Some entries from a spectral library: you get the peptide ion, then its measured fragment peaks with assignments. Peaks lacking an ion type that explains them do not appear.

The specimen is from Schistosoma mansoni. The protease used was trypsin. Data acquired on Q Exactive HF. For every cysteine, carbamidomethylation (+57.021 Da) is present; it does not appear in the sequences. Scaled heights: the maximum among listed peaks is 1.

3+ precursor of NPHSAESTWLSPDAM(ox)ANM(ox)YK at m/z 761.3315
212.10:0.20[b2] 331.15:0.11[b3-H2O] 425.18:0.20[int HSAE]
571.25:0.10[y4] 636.27:0.14[b6] 642.29:0.21[y5]
723.30:0.12[b7] 806.34:0.61[b8-H2O] 824.36:0.39[b8]
911.39:0.35[y8-CH4SO] 975.39:0.25[y8] 992.42:0.33[b9-H2O]
1008.44:1.00[y9-CH4SO] 1010.44:0.55[b9] 1072.44:0.70[y9]
1095.47:0.30[y10-CH4SO] 1159.48:0.21[y10]
Estimated confidence: 99%

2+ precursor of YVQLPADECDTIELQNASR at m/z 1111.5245
214.15:0.02[int QL-CO] 235.14:0.13[a2] 242.15:0.02[int QL]
263.14:0.11[b2] 284.12:0.04[int PAD] 341.22:0.01[int VQL]
391.20:0.30[b3] 413.17:0.01[int PADE] 447.23:0.02[y4]
504.28:0.01[b4] 575.29:0.02[y5] 688.23:0.02[int PADECD]
688.37:0.09[y6] 817.42:0.04[y7] 930.49:0.02[y8]
1031.55:0.10[y9] 1306.60:0.08[y11] 1435.65:0.12[y12]
1550.67:0.07[y13] 1621.70:0.06[y14] 1701.73:0.09[y15-NH3]
1718.76:1.00[y15]
Estimated confidence: 99%

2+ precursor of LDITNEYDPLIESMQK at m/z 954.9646
136.08:0.06[Y immonium] 198.09:0.03[int TN-H2O] 215.14:0.03[int IT]
216.10:0.08[int TN] 226.08:0.05[int NE-H2O] 229.12:0.12[b2]
244.09:0.06[int NE] 257.16:0.04[y2-H2O] 258.14:0.04[y2-NH3]
275.17:0.07[y2] 312.16:0.04[int DIT-H2O] 330.17:0.04[int DIT]
342.20:0.04[b3] 345.14:0.15[int TNE] 406.21:0.06[y3]
425.24:0.04[b4-H2O] 453.27:0.06[int PLIE] 493.24:0.33[y4]
622.29:0.21[y5] 671.34:0.05[int PLIESM] 735.37:0.17[y6]
945.50:1.00[y8] 1060.53:0.23[y9] 1466.68:0.17[y12]
Estimated confidence: 99%

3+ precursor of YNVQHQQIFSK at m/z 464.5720
110.07:0.17[H immonium] 120.08:0.12[F immonium] 129.10:0.27[y1-H2O]
130.09:0.10[y1-NH3] 136.08:1.00[Y immonium] 147.11:0.14[y1]
234.14:0.16[y2] 278.11:0.10[b2] 381.21:0.11[y3]
733.39:0.07[y6-NH3] 750.41:0.06[y6] 887.47:0.13[y7]
Estimated confidence: 99%